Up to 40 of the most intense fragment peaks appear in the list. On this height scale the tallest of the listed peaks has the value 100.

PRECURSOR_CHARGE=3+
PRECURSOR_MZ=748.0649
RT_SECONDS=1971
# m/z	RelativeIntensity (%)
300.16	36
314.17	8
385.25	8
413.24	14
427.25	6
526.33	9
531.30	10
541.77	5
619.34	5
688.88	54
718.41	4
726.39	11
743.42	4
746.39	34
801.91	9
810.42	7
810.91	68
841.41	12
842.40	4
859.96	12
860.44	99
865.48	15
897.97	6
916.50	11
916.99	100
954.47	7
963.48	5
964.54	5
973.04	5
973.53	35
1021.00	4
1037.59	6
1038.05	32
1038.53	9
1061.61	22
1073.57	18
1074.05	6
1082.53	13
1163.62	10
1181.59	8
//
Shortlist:
#1 FLAQHDEIQVPVFVTNLSGK, probability 90%
Molecular formula: C103H160N26O30
Calculated monoisotopic mass: 2241.1794 Da
Matched intensity: 13%
Species: Myxococcus xanthus
Residues the ladder does not order: F1-I8, T15-K20
Matched peaks: 1061.61 = y10; 865.48 = y8; 1082.53 = b9; 531.30 = y10^2; 1181.59 = b10; 954.47 = b8; 964.54 = y9; 619.34 = y6; 541.77 = b9^2; 718.41 = y7

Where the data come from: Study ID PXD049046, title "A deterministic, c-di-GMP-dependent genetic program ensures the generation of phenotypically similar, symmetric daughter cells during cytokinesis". The sample is from Myxococcus xanthus. Recorded for this sample: material: cells; treatment: biotin 100 µM and cephalexin 35 µg/ml; time: 4 h; medium: 1% CTT liquid medium; extract: streptavidin enrichment of biotinylated proteins, on-bead tryptic digest. The sample was digested using trypsin. Fragmentation by HCD; spectra measured on Orbitrap Exploris 480.